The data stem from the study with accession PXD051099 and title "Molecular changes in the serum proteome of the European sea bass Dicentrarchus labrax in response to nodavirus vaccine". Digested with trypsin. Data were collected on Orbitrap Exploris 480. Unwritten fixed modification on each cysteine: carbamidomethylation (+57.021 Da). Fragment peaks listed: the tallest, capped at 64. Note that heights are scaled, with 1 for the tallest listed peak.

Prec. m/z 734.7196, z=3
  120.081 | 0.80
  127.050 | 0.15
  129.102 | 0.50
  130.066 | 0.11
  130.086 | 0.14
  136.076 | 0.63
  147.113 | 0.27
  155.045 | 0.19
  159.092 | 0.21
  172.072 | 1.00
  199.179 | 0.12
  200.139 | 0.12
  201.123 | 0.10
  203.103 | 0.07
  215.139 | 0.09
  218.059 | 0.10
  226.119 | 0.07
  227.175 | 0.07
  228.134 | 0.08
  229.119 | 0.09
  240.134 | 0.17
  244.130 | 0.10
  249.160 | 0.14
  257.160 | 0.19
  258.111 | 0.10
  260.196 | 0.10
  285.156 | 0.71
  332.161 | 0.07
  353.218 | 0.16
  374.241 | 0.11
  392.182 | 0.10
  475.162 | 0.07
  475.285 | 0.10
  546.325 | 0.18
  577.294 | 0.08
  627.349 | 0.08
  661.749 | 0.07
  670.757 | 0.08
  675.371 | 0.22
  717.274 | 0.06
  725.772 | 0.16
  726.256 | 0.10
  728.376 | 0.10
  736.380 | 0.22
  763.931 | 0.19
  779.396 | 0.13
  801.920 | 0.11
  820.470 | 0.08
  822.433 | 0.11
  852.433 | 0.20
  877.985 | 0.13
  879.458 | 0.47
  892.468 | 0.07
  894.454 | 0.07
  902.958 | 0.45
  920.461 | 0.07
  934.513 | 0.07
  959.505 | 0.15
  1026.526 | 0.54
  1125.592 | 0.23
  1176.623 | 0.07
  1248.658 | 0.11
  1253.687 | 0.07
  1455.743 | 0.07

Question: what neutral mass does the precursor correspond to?
2201.137 Da. Working: subtract the proton mass 1.00728 from the m/z, then multiply by 3.

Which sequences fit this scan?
{"GNLLTTFSDKVFGFEATNLK": "firm, 99%"}

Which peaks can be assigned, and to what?
120.081 (immonium F), 129.102 (y1-H2O), 130.086 (y1-NH3), 147.113 (y1), 155.045 (b2-NH3), 172.072 (b2), 199.179 (LL-CO internal), 200.139 (NL-CO internal), 203.103 (TT internal), 215.139 (LT internal), 227.175 (LL internal), 228.134 (NL internal), 244.130 (DK internal), 257.160 (a3), 260.196 (y2), 285.156 (b3), 374.241 (y3), 475.285 (y4), 546.325 (y5), 627.349 (y11(2+)), 675.371 (y6), 728.376 (y13(2+)), 801.920 (y14(2+)), 822.433 (y7), 852.433 (y15(2+)), 879.458 (y8), 894.454 (y16-NH3(2+)), 902.958 (y16(2+)), 959.505 (y17(2+)), 1026.526 (y9), 1125.592 (y10), 1176.623 (b11), 1253.687 (y11), 1455.743 (y13)

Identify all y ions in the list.
y1, y2, y3, y4, y5, y6, y7, y8, y9, y10, y11, y13, y14, y15, y16 and y17.